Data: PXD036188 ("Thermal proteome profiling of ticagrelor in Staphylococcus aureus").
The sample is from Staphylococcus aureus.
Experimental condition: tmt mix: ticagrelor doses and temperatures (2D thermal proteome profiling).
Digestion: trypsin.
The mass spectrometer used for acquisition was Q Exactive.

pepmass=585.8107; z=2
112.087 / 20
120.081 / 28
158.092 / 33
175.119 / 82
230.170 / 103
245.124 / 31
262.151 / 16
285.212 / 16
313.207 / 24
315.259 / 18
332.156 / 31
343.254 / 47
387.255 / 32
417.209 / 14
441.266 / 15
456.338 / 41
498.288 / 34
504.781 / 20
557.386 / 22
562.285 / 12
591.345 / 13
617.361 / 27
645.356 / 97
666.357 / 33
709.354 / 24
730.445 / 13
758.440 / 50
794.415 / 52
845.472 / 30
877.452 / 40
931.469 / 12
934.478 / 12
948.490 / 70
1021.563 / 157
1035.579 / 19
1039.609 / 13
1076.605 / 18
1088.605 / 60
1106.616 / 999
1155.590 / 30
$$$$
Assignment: [+229.1629]-M[+15.9949]QGFISSR (fairly confident, 90%)
Mods: a TMT 6/10/11-plex tag on the N-terminus and oxidation on M1
Formula: C47[13C]4H84N13[15N]O15S
Calculated mass: 1169.6066 Da
Precursor mass error: +0.2 ppm
Share of listed intensity explained: 29%
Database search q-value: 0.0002
Fragment ions:
m/z 112.087: imm R-NH3
m/z 120.081: imm F
m/z 158.092: y1-NH3
m/z 175.119: y1
m/z 230.170: cleaved tag
m/z 245.124: y2-NH3
m/z 262.151: y2
m/z 332.156: y3-NH3
m/z 441.266: b2-CH4SO
m/z 498.288: b3-CH4SO
m/z 562.285: b3
m/z 645.356: b4-CH4SO
m/z 666.357: y6
m/z 709.354: b4
m/z 758.440: b5-CH4SO
m/z 794.415: y7
m/z 845.472: b6-CH4SO